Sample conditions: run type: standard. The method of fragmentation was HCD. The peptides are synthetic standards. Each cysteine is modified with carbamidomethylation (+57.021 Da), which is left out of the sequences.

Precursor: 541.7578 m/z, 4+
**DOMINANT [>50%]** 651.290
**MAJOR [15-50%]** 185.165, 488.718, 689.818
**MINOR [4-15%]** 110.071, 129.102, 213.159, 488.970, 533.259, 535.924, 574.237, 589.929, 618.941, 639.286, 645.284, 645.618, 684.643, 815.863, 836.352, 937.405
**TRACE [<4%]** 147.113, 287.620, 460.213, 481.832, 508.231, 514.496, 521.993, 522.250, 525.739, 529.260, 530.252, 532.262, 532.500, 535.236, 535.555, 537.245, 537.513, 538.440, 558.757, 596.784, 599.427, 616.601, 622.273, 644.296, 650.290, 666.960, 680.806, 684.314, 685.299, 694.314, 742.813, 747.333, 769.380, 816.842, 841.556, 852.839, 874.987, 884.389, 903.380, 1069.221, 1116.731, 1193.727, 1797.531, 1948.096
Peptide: IVPSHHDPSEKTGENCQTK - 99%
Modifications: only the fixed ones; Chemical formula: C89H142N28O33S; Monoisotopic mass: 2163.0015 Da; Intensity explained: 73%; Observed mass: 2163.002 Da; Order not shown by the fragments: P8-E10, G13-E14, N15-T18
Assigned peaks: 110.07: H immonium, 129.10: y1-H2O, 147.11: y1, 185.17: a2, 213.16: b2, 460.21: y12 3+, 488.72: y17 4+, 488.97: y17 4+ M+1, 533.26: y9 2+, 574.24: PSHHD internal, 589.93: y15 3+, 618.94: y16 3+, 650.29: y5, 651.29: y17 3+, 680.81: y12-H2O 2+, 684.31: y18 3+, 684.64: y18 3+ M+1, 689.82: y12 2+, 747.33: y13 2+, 815.86: y14 2+, 836.35: y7, 884.39: y15 2+, 937.41: y8